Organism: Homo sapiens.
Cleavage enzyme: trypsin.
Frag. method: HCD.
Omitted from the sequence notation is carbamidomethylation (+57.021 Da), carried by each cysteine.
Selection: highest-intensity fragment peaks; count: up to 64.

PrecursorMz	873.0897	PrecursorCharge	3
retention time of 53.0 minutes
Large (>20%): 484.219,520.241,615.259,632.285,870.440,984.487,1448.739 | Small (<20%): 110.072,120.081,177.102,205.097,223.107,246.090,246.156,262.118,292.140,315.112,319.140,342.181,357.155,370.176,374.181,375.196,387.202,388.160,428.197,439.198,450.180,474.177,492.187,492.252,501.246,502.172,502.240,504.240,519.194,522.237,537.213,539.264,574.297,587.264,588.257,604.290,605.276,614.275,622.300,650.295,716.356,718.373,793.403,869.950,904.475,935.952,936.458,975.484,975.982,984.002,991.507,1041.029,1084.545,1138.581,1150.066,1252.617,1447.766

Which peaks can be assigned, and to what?
mz,ion
984.487,y18^2+
632.285,b6-18
870.440,y16^2+
1448.739,y13
319.140,b3
1084.545,y20^2+
650.295,b6
1041.029,y19^2+
292.140,int. PGH
177.102,a2
120.081,immonium F
450.180,b4
718.373,y6
537.213,b5
246.156,y2
205.097,b2
110.072,immonium H
246.090,int. NM
1252.617,y11
991.507,y9
1150.066,y21^2+
975.982,y18-17^2+
262.118,int. FN
375.196,y3
793.403,y14^2+
936.458,y17^2+ isotope
622.300,a6
1138.581,y10
504.240,y4
716.356,y13-17^2+
975.484,y18-18^2+
904.475,y8
935.952,y17^2+

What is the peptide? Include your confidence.
GFNMSIPMPGHPVNFSSVTLEQ(+0.98)AR [almost certain, 99%]

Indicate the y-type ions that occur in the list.
y2, y3, y4, y6, y8, y9, y10, y11, y13, y14, y16, y17, y18, y19, y20 and y21.

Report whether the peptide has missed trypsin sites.
Missed sites: 0.